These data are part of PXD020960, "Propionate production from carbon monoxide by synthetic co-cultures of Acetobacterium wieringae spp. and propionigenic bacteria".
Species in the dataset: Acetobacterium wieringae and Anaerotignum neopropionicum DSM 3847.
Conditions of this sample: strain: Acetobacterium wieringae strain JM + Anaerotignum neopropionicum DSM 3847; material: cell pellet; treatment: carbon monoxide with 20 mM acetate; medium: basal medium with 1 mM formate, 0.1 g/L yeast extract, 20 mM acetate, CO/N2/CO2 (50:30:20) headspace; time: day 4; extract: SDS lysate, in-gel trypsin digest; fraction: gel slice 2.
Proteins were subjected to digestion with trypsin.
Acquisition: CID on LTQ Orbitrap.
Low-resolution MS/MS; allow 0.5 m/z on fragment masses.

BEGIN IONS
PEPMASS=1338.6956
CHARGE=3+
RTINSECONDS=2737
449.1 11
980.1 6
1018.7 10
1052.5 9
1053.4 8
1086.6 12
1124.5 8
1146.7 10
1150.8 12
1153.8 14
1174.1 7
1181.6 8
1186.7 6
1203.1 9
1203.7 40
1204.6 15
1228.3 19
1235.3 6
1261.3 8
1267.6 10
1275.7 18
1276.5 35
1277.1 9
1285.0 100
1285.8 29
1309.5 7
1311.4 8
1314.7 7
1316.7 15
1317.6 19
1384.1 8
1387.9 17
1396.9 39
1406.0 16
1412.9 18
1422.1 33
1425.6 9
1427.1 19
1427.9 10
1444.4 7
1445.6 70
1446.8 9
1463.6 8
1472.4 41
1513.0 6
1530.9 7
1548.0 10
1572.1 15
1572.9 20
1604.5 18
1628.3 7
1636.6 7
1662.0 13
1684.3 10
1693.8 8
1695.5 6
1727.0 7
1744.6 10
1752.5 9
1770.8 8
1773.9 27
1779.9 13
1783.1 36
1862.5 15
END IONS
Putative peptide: ITQLATNQTVTGTDPATKPLSGSDAVEIGNLLDEIGTGSK picked at isotope +1
Reliability: 0.35
Runners-up: ITQLATN(deam)QTVTGTDPATKPLSGSDAVEIGNLLDEIGTGSK (confidence 0.20)
Measured neutral mass: 4013.065 Da (M+1 peak)
Identified fragments (best match): 449.1 (y5), 1052.5 (b10-H2O), 1086.6 (y22++), 1146.7 (y11), 1150.8 (y23++), 1203.7 (y12), 1204.6 (y12 isotope), 1235.3 (b25++), 1275.7 (b26-H2O++), 1285.0 (y26++ or b26++), 1311.4 (b13-H2O), 1316.7 (y13), 1384.1 (y28-H2O++), 1396.9 (b28-H2O++), 1406.0 (b28++), 1422.1 (y29++), 1425.6 (b29-NH3++ or b29-H2O++), 1445.6 (y14), 1472.4 (y30++), 1548.0 (b31++), 1572.1 (y32++), 1604.5 (b32++), 1636.6 (y33++), 1662.0 (b33++), 1684.3 (y34-H2O++), 1693.8 (y34++), 1773.9 (b35-H2O++), 1783.1 (b35++)